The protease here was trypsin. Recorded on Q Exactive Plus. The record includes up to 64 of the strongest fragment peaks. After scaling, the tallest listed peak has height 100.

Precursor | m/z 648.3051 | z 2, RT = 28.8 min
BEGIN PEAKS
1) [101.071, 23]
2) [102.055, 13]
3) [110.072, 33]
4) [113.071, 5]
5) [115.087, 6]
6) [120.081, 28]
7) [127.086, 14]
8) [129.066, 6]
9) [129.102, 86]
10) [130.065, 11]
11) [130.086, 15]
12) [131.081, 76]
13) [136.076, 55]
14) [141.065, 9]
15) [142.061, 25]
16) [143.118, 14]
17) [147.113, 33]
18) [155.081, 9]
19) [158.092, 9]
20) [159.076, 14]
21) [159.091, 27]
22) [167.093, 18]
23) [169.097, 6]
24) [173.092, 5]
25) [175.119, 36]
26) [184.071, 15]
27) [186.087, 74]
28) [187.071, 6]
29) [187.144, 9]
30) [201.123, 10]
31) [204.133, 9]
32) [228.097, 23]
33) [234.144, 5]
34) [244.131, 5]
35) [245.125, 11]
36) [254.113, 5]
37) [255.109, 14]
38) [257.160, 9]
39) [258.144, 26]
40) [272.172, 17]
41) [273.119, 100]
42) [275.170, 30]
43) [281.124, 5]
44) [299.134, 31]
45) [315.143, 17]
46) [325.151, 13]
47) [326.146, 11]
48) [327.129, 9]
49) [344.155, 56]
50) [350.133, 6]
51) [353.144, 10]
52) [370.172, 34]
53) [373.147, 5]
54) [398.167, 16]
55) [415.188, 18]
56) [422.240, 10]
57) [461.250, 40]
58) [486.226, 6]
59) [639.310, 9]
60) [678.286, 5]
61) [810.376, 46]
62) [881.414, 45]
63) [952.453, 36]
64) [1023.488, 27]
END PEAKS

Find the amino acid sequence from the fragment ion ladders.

Precursor at m/z 648.3051 and 2+, hence neutral mass 1294.596 Da.

Reading the y ions from the C-terminus, with water plus a proton (19.018) as the start:
y1 147.113: +128.095 = K
y2 275.170: +128.057 = Q
y3 461.250: +186.080 = W
y ion 810.376: +349.126 = a gap that may be W + Y (this step gives no order)
y ion 881.414: +71.038 = A
y ion 952.453: +71.039 = A
y ion 1023.488: +71.035 = A
Last y ion to whole peptide (MH+): 272.11 = unidentified residues

b ladder, starting at 1.007 for a proton, read from the N-terminus:
b1 159.076: +158.069 = T with the terminal +57.02
b2 273.119: +114.043 = N
b3 344.155: +71.036 = A
b4 415.188: +71.033 = A
b5 486.226: +71.038 = A

The steps fix [+57.0215]-TNAAA[349.126]WQK, where a mass stands for residues that they leave open.

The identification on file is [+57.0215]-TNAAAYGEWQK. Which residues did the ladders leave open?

The gap of 349.126 is YGE, calculated 349.127.
Total: 1294.594 Da calculated, 1294.596 Da from the precursor.

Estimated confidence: probable, 90%
Interpreted peaks: 101.07 (Imm-Q) | 102.06 (Imm-E) | 129.10 (y1-H2O) | 130.09 (y1-NH3) | 131.08 (a1) | 136.08 (Imm-Y) | 147.11 (y1) | 158.09 (int NA-CO) | 159.08 (b1) | 159.09 (Imm-W) | 186.09 (int NA) | 187.07 (int GE) | 245.13 (a2) | 255.11 (b2-H2O) | 257.16 (y2-H2O) | 258.14 (y2-NH3) | 273.12 (b2) | 275.17 (y2) | 315.14 (int WQ) | 326.15 (b3-H2O) | 327.13 (b3-NH3) | 344.16 (b3) | 350.13 (int YGE) | 373.15 (int GEW) | 398.17 (b4-NH3) | 415.19 (b4) | 461.25 (y3) | 486.23 (b5) | 810.38 (y6) | 881.41 (y7) | 952.45 (y8) | 1023.49 (y9)